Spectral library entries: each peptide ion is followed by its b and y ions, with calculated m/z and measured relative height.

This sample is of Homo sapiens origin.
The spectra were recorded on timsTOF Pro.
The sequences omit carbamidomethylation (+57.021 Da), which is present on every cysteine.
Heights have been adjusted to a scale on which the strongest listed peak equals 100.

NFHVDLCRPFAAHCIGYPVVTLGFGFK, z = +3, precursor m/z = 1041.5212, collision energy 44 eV
1228.094(100%) [b21++]
1313.159(85%) [y23++]
967.561(70%) [y9+]
668.377(52%) [y6+]
1313.146(49%) [b23++]
498.271(37%) [y4+]
1199.103(35%) [y21++]
1428.684(34%) [b12+]
1362.693(33%) [y24++]
1042.489(33%) [b8+]
726.357(27%) [b6+]

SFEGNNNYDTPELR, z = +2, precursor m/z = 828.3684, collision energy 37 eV
514.298(100%) [y4+]
730.373(49%) [y6+]
1142.438(38%) [b10+]
649.258(34%) [b6+]
364.150(32%) [b3+]
421.172(30%) [b4+]
615.346(30%) [y5+]
893.436(27%) [y7+]
1121.522(27%) [y9+]
763.301(24%) [b7+]
1292.587(19%) [y11+]
1235.565(7%) [y10+]

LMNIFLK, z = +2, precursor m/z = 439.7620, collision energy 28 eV
765.433(100%) [y6+]
407.265(42%) [y3+]
634.392(41%) [y5+]
359.175(37%) [b3+]
619.327(29%) [b5+]
520.349(23%) [y4+]
260.197(20%) [y2+]
472.259(10%) [b4+]

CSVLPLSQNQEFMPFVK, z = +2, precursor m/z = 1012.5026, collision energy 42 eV
347.138(100%) [b3+]
460.222(100%) [b4+]
670.359(91%) [b6+]
490.302(83%) [y4+]
1354.646(80%) [y11+]
1564.783(79%) [y13+]
885.450(63%) [b8+]
768.411(62%) [y6+]
557.275(58%) [b5+]
757.391(50%) [b7+]
621.343(49%) [y5+]
1025.512(48%) [y8+]
1127.551(37%) [b10+]

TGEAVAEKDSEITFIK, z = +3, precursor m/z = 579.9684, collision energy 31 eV
790.414(100%) [y14++]
725.893(83%) [y13++]
407.265(66%) [y3+]
837.472(66%) [y7+]
818.925(65%) [y15++]
690.374(59%) [y12++]
508.313(51%) [y4+]
750.440(48%) [y6+]
1280.673(44%) [y11+]
1379.742(39%) [y12+]
952.499(36%) [y8+]

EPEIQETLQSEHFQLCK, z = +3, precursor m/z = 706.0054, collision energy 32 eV
695.843(100%) [y11++]
524.748(84%) [y8++]
824.393(74%) [y13++]
588.777(65%) [y9++]
945.457(59%) [y15++]
469.229(53%) [b4+]
307.143(52%) [y2+]
760.364(51%) [y12++]
420.228(44%) [y3+]
726.330(42%) [b6+]
695.354(42%) [y5+]
1176.547(38%) [y9+]
961.456(35%) [y7+]
645.319(32%) [y10++]
880.935(31%) [y14++]
1390.678(30%) [y11+]
416.710(26%) [y6++]

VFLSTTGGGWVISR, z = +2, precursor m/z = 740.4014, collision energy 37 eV
1120.575(100%) [y11+]
831.447(90%) [y8+]
262.151(81%) [y2+]
932.495(75%) [y9+]
1033.542(66%) [y10+]
548.308(62%) [b5+]
360.228(59%) [b3+]
247.144(55%) [b2+]
447.260(54%) [b4+]
474.303(52%) [y4+]
1006.499(47%) [b10+]
660.383(44%) [y5+]
1380.727(44%) [y13+]
1233.659(42%) [y12+]
774.426(30%) [y7+]
375.235(28%) [y3+]
717.404(14%) [y6+]
763.398(12%) [b8+]